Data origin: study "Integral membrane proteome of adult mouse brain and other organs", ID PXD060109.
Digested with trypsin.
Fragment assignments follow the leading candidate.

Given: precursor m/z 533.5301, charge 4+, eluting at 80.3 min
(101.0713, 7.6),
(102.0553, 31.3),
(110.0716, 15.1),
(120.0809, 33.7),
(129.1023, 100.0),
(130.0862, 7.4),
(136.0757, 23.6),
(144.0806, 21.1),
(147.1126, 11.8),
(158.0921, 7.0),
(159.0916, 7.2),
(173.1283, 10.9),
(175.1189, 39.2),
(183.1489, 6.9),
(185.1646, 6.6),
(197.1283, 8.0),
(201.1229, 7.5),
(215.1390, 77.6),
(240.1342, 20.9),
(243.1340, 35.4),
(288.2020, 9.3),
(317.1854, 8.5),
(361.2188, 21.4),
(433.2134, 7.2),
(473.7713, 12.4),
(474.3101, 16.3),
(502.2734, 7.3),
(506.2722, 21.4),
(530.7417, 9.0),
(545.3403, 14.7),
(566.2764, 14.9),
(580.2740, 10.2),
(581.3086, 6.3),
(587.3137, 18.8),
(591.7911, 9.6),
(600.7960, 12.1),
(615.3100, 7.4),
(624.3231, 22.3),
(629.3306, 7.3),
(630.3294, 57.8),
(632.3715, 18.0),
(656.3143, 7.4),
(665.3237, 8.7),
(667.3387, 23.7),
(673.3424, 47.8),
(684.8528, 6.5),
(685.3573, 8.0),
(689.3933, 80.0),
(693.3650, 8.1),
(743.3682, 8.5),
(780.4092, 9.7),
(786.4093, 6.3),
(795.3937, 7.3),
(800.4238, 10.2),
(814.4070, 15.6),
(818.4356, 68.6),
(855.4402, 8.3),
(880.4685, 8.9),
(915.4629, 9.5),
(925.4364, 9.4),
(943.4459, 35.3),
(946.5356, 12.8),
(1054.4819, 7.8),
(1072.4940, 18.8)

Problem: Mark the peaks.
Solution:
689.3933,y7
215.1390,a2
818.4356,y8
630.3294,y17 3+
673.3424,y18 3+
175.1189,y1
243.1340,b2
102.0553,imm. E
361.2188,y3
587.3137,y16 3+
632.3715,y6
545.3403,y5
946.5356,y9
473.7713,y9 2+
173.1283,internal SL-CO
800.4238,y8-H2O
780.4092,y14 2+
880.4685,y16 2+
101.0713,imm. Q
201.1229,internal SL
629.3306,y12-NH3 2+
158.0921,y1-NH3

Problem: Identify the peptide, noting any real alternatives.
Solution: LEESLREQAEKEGSALSVR - 99%